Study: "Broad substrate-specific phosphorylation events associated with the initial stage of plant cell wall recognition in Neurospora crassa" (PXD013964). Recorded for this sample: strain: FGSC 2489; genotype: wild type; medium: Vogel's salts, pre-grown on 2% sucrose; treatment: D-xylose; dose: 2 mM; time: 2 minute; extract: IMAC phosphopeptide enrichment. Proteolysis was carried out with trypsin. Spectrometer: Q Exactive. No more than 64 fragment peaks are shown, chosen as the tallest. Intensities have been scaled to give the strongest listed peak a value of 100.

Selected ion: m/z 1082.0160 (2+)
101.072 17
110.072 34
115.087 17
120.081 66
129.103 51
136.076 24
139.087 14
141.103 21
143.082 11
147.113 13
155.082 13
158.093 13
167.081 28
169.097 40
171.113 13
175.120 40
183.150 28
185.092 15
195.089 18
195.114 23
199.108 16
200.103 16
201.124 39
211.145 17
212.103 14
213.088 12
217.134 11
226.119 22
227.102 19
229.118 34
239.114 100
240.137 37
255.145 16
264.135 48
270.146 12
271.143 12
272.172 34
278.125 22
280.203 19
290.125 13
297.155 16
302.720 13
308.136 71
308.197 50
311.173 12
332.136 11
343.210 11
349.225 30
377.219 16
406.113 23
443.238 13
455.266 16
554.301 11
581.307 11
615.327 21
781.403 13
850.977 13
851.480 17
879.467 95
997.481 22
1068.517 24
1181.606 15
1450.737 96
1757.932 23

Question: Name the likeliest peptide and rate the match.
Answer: THS(+79.97)PPIPTAIASEYFQAPR
Chance of being right: 0.95

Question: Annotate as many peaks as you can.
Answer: Imm-Q at 101.072, Imm-H at 110.072, Imm-F at 120.081, Imm-Y at 136.076, internal AP-CO at 141.103, y1-NH3 at 158.093, internal AP at 169.097, internal PT-CO at 171.113, y1 at 175.120, internal PI-CO at 183.150, internal PP at 195.114, internal PT at 199.108, internal QA at 200.103, internal PI at 211.145, b2 at 239.114, y2-NH3 at 255.145, internal PTA at 270.146, y2 at 272.172, internal QAP at 297.155, b3-H3PO4 at 308.136, internal PPI at 308.197, y3 at 343.210, b3 at 406.113, b6-H3PO4 at 615.327, y6 at 781.403, y16++ at 879.467, y8 at 997.481, y9 at 1068.517, y10 at 1181.606, y13 at 1450.737, y16 at 1757.932

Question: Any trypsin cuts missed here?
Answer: No, none.

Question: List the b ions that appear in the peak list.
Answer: b2 and b3.

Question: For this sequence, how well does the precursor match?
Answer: theoretical_mz=1082.0172; error=-1.1 ppm.

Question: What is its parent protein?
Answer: Stress activated MAP kinase interacting protein Sin1 (NCU00324, Q7RZP0), residues 58 to 76.